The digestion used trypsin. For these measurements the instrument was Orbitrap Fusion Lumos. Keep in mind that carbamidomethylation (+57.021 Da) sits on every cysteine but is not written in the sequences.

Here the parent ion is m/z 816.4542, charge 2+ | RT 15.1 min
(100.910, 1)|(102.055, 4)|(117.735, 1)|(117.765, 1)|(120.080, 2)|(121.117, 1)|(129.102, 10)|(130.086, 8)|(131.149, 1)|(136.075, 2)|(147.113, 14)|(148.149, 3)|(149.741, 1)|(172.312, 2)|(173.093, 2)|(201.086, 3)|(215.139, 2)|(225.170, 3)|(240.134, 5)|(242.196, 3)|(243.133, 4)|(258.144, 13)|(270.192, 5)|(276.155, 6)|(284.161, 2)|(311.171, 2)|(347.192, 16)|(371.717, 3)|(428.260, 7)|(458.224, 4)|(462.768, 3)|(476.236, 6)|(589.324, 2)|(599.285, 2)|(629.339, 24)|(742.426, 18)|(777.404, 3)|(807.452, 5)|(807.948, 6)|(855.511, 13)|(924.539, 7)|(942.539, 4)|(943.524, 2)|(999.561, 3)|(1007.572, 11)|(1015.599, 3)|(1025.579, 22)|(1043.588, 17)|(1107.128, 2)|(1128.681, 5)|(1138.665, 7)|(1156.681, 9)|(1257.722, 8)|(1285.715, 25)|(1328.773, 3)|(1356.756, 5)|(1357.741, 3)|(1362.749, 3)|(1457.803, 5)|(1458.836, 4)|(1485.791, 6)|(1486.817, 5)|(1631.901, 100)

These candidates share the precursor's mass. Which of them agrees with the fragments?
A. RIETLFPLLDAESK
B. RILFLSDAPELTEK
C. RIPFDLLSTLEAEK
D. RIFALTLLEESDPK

Answer: C (RIPFDLLSTLEAEK). Match counts for b and y ions: 3 for A, 5 for B, 17 for C and 3 for D.

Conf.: high, 99%
Fragment ions:
- Imm-E, 102.055
- Imm-F, 120.080
- y1-H2O, 129.102
- y1-NH3, 130.086
- y1, 147.113
- int EA-CO, 173.093
- int EA, 201.086
- int TL, 215.139
- a2, 242.196
- int LE, 243.133
- y2-H2O, 258.144
- b2, 270.192
- y2, 276.155
- y3, 347.192
- b7²⁺, 428.260
- y4-H2O, 458.224
- b8-H2O²⁺, 462.768
- y4, 476.236
- y5, 589.324
- b5, 629.339
- b6, 742.426
- y7, 777.404
- precursor-H2O²⁺, 807.452
- precursor-NH3²⁺, 807.948
- b7, 855.511
- b8-H2O, 924.539
- b8, 942.539
- a9, 1015.599
- b9-H2O, 1025.579
- b9, 1043.588
- a10, 1128.681
- b10-H2O, 1138.665
- b10, 1156.681
- a11, 1257.722
- b11, 1285.715
- b12, 1356.756
- y13-H2O, 1457.803
- b13, 1485.791
- precursor, 1631.901